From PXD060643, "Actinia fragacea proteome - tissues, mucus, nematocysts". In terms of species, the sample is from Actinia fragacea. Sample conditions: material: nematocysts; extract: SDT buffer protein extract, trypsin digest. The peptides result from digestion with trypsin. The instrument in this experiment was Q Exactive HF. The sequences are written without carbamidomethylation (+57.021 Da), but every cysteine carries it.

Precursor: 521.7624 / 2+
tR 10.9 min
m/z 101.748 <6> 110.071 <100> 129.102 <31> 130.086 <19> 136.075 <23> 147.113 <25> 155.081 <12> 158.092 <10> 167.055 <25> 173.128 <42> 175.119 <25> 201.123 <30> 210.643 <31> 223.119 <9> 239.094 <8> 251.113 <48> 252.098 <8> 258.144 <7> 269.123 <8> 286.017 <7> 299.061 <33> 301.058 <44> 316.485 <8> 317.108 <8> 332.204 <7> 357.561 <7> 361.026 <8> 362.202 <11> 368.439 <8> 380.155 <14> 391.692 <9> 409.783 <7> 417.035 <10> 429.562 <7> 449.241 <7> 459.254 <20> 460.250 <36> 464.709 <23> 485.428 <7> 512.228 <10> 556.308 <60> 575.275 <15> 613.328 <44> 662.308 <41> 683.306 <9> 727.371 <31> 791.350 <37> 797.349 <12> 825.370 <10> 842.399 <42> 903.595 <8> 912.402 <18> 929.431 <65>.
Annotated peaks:
147.11 → y1
362.20 → y3
459.25 → y4
556.31 → y5
613.33 → y6
727.37 → y7
842.40 → y8
929.43 → y9
201.12 → b2
129.10 → y1-H2O
130.09 → y1-NH3
258.14 → y2-NH3
825.37 → y8-NH3
912.40 → y9-NH3
173.13 → a2
269.12 → int NGP
317.11 → int SDN
Shortlist: {"LSDNGPPSQK": 0.99}
PTMs: none
Theoretical neutral mass: 1041.5091 Da
Bond coverage: 8 of 9
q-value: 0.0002
Residues the ladder does not order: S8-Q9